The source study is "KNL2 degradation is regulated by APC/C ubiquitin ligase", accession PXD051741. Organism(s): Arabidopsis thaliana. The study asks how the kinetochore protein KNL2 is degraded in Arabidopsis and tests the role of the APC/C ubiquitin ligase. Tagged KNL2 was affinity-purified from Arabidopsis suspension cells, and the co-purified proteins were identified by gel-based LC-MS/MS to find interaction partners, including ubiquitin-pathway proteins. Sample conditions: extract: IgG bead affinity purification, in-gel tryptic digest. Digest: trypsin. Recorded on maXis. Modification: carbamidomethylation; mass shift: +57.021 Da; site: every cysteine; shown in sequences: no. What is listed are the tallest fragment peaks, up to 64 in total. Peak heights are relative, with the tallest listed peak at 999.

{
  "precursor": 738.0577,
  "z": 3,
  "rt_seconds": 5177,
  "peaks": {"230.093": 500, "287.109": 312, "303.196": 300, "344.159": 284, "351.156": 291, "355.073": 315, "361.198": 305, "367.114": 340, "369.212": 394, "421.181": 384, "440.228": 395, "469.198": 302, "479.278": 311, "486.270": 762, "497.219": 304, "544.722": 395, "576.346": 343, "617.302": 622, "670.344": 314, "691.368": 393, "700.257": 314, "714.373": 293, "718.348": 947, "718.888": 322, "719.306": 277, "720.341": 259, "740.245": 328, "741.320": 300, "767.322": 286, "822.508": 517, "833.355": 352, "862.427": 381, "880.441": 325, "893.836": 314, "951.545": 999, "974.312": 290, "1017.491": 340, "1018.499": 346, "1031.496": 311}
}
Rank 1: SPAIINLLEIMGELTADQQR (confidence 0.90)
Calculated mass: 2211.1569 Da
Precursor mass error: -2.6 ppm
Intensity explained: 28%
Cleavages seen: 6 of 19
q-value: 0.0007
Observed mass: 2211.151 Da
Peak annotations:
ion	m/z
b4	369.212
y5	617.302
y6	718.348
b8	822.508
b9	951.545
y9	1017.491
y9 isotope	1018.499